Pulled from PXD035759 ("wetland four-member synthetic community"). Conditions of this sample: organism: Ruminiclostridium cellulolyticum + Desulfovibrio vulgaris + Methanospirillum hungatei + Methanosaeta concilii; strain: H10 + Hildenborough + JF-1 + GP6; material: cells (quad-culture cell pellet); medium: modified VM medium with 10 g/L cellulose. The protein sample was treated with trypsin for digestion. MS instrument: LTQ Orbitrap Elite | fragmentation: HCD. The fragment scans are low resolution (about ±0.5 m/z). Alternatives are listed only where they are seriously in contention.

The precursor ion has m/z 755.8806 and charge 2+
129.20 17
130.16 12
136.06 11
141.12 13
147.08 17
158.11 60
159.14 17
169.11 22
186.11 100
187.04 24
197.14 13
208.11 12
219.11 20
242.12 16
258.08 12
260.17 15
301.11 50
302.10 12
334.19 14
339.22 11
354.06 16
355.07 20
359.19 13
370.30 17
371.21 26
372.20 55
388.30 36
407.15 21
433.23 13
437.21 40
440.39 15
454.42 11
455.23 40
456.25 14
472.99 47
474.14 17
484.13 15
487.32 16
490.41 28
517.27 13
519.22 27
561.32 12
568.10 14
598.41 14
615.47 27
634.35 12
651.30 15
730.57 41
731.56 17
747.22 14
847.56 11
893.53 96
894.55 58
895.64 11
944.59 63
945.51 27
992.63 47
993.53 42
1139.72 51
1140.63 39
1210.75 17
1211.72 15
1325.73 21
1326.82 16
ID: NADAFVYDQVQIK
How sure: 99%
Modified residues: none; Molecular formula: C68H103N17O22; Calculated mass: 1509.7464 Da; Explained intensity: 57%; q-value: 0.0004; Organism: Ruminiclostridium cellulolyticum; Observed mass: 1509.747 Da; Stretches of unproven order: N1-A2
Explained peaks: 147.08 -> y1; 260.17 -> y2; 388.30 -> y3; 487.32 -> y4; 615.47 -> y5; 730.57 -> y6; 893.53 -> y7; 992.63 -> y8; 1139.72 -> y9; 1210.75 -> y10; 1325.73 -> y11; 186.11 -> b2; 301.11 -> b3; 372.20 -> b4; 519.22 -> b5; 129.20 -> y1-H2O; 370.30 -> y3-H2O; 371.21 -> y3-NH3; 598.41 -> y5-NH3; 169.11 -> b2-NH3; 158.11 -> a2; 747.22 -> precursor-H2O²⁺; 136.06 -> Y immonium; 731.56 -> y6 iso1; 894.55 -> y7 iso1; 1140.63 -> y9 iso1; 1211.72 -> y10 iso1; 1326.82 -> y11 iso1